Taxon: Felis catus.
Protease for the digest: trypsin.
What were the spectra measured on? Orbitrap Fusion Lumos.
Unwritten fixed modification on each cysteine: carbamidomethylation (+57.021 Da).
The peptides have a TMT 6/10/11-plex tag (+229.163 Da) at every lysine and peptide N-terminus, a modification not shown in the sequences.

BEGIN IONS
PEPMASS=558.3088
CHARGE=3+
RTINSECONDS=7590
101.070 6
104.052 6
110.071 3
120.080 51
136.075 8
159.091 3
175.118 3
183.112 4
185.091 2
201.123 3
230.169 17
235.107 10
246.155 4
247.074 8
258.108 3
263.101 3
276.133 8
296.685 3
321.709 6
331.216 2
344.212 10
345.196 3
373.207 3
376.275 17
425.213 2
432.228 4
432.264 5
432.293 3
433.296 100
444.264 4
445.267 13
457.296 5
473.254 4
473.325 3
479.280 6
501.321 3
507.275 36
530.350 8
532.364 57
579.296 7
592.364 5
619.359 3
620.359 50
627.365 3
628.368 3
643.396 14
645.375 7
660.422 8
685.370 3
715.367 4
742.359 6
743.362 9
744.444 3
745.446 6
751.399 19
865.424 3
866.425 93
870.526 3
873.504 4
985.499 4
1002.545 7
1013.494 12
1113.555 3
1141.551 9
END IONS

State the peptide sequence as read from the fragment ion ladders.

The precursor sits at m/z 558.3088 with charge 3+, so the neutral mass is 1671.905 Da.

Beginning at water plus a proton (19.018), read the y ions from the C-terminus:
y1 376.275: +357.257 = K(+229.16)
y2 433.296: +57.021 = G
y3 532.364: +99.068 = V
y4 660.422: +128.058 = Q
Subtract the last y ion from the whole peptide (MH+): 1012.49 = an open gap

b ladder, read from the N-terminal end, beginning with a proton (1.007):
b1 344.212: +343.205 = N with the terminal +229.16
b2 507.275: +163.063 = Y
b3 620.359: +113.084 = L/I
b4 751.399: +131.040 = M
b5 866.425: +115.026 = D
b6 1013.494: +147.069 = F
b7 1141.551: +128.057 = Q
From the end of the b ladder to the whole peptide (MH+, less water): 513.35 = a mass that would fit K(+229.16) + R

The peptide NYIMDFQVGK is the match, with a theoretical mass of 1671.906 Da. The steps do not tell L from I, so the letters chosen there are not shown by the ladders.

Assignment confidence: very strong, 99%
Identified fragments: 376.28: y1 | 433.30: y2 | 532.36: y3 | 660.42: y4 | 344.21: b1 | 507.28: b2 | 620.36: b3 | 751.40: b4 | 866.43: b5 | 1013.49: b6 | 1141.55: b7 | 643.40: y4-NH3 | 479.28: a2 | 592.36: a3 | 985.50: a6 | 1113.56: a7 | 235.11: internal DF-CO | 247.07: internal MD | 263.10: internal DF | 276.13: internal FQ | 101.07: imm Q | 104.05: imm M | 120.08: imm F | 136.08: imm Y | 230.17: cleaved tag